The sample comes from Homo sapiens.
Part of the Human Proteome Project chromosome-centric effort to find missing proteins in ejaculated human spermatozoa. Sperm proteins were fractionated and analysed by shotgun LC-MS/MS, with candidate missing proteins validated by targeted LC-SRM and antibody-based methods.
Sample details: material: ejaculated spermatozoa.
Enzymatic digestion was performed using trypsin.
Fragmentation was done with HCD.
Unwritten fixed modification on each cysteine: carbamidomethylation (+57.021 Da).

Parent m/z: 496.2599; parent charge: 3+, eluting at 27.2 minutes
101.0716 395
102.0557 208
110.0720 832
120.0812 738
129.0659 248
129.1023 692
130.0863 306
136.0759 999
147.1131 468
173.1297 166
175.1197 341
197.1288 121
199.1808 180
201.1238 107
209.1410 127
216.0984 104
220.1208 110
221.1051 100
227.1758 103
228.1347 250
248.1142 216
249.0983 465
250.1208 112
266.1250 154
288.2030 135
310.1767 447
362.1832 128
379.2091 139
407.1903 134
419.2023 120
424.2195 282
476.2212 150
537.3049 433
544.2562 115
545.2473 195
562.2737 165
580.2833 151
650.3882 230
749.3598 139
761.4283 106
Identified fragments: 147.1131 [y1 +K], 310.1767 [y2 +Y], 424.2195 [y3 +N], 537.3049 [y4 +L], 650.3882 [y5 +L], 266.1250 [b2 +QH], 379.2091 [b3 +L], 580.2833 [b6 +GGS], 129.1023 [y1-H2O], 130.0863 [y1-NH3], 407.1903 [y3-NH3], 248.1142 [b2-H2O], 249.0983 [b2-NH3], 362.1832 [b3-NH3], 476.2212 [b5-NH3], 562.2737 [b6-H2O], 101.0716 [a1], 199.1808 [internal-LL-CO], 227.1758 [internal-LL], 228.1347 [internal-LN], 110.0720 [Imm-H], 136.0759 [Imm-Y]
Likeliest peptide: QHLGGSQ[+0.9840]QLLNYK (uncertain) or QHLGGSQQ[+0.9840]LLNYK (uncertain)
The site of the modification is ambiguous.
Measured neutral mass: 1485.758 Da